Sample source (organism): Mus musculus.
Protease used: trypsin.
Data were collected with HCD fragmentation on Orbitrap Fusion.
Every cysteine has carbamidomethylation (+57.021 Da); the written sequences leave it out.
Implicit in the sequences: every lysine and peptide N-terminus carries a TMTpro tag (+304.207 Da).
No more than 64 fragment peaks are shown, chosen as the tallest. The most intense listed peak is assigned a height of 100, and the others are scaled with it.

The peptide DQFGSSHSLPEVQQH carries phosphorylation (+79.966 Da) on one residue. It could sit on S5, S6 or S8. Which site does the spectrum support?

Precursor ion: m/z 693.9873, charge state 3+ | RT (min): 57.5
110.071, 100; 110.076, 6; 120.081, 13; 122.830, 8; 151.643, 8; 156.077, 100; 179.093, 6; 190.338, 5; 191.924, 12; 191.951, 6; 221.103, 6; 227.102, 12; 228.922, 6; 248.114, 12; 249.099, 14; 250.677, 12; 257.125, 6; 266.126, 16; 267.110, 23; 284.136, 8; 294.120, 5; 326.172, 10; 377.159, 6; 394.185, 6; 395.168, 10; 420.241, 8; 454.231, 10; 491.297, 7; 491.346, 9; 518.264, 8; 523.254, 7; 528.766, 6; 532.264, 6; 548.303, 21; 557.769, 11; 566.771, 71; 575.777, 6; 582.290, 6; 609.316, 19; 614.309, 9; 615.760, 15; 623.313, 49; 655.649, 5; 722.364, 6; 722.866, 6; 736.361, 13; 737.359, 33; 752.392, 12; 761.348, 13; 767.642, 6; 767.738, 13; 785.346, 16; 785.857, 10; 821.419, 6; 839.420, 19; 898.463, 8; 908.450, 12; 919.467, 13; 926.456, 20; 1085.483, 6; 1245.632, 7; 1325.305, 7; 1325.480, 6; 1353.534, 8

It is on S8, making the peptide DQFGSSHS[Phospho]LPEVQQH. The evidence from b7++ at 532.264 and b6 at 926.456 fits S8 and not S6. Take b7++ at 532.264, b5 at 839.420 and b6 at 926.456: this evidence fits S8 and not S5.

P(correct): 99%
Annotation:
110.071	H immonium
120.081	F immonium
156.077	y1
227.102	internal-PE
257.125	internal-QQ
266.126	y2-H2O
267.110	y2-NH3
284.136	y2
326.172	internal-PEV
394.185	y3-H2O
395.168	y3-NH3
420.241	b1
454.231	internal-PEVQ
523.254	b7-H2O++
528.766	y9-H3PO4++
532.264	b7++
548.303	b2
566.771	b8-H3PO4++
582.290	internal-PEVQQ
615.760	b8++
623.313	b9-H3PO4++
736.361	b11-H3PO4++
737.359	y6
752.392	b4
785.346	b11++
821.419	b5-H2O
839.420	b5
898.463	a6
908.450	b6-H2O
919.467	y8-H3PO4
926.456	b6